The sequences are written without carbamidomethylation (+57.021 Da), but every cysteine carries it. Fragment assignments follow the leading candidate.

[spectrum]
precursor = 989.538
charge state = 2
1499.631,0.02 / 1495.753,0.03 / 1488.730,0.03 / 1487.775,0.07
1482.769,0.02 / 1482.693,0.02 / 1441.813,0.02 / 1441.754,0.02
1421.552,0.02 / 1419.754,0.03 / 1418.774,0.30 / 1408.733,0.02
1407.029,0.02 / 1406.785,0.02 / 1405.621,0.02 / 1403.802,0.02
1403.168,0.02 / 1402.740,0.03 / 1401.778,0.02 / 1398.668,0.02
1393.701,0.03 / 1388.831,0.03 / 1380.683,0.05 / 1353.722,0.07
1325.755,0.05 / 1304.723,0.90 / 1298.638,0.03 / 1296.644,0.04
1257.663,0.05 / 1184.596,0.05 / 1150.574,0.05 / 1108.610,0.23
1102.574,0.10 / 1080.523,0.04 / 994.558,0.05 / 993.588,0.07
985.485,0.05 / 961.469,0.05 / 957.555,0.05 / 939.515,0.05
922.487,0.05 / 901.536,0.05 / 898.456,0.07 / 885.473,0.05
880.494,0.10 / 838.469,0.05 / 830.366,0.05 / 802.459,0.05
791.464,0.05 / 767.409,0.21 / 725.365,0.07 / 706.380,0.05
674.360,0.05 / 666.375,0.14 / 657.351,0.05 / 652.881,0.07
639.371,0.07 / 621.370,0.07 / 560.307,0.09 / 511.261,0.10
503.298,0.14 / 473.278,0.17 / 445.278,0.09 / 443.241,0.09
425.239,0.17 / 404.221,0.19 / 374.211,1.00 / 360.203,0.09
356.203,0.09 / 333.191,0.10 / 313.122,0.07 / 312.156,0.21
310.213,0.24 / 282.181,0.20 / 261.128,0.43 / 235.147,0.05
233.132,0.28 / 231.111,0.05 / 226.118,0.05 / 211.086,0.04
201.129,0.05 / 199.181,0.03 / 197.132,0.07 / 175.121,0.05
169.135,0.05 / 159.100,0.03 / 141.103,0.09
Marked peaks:
374.211 → b3
1304.723 → y11
261.128 → b2
1418.774 → y12
233.132 → a2
310.213 → b3-CH4SO
1108.610 → y9
767.409 → y6
312.156 → internal PVD
473.278 → b4
425.239 → internal PVDI
503.298 → y4
333.191 → y2
880.494 → y7
356.203 → b3-H2O
560.307 → b5
639.371 → internal PVDILT
993.588 → y8
1487.775 → y13-H2O
985.485 → b9
674.360 → b6
Call: M[Oxidation]LIVSNPVDILTYVAWK (99%)
Mods: oxidation on M1
Elemental formula: C93H148N20O25S
Calculated monoisotopic mass: 1977.0645 Da
Backbone bonds with an ion: 11 of 16
Protein match: L-lactate dehydrogenase C chain (LDHC, Q9TSX5)
Position in protein: 133-149
Neutral mass: 1977.061 Da
Residues whose order the peaks leave open: M1-L2, P7-V8, T12-Y13, V14-A15, W16-K17

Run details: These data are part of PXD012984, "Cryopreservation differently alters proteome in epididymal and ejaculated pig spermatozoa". Organism(s): Sus scrofa domesticus. Sperm pellets extracted in urea/thiourea/CHAPS buffer, cleaned by 1D SDS-PAGE, in-gel trypsin digestion; nanoLC C18 180 min gradient on TripleTOF 5600, data-dependent acquisition for the spectral library and SWATH for quantification. Recorded for this sample: material: spermatozoa. Protease for the digest: trypsin. Acquisition instrument: TripleTOF 5600.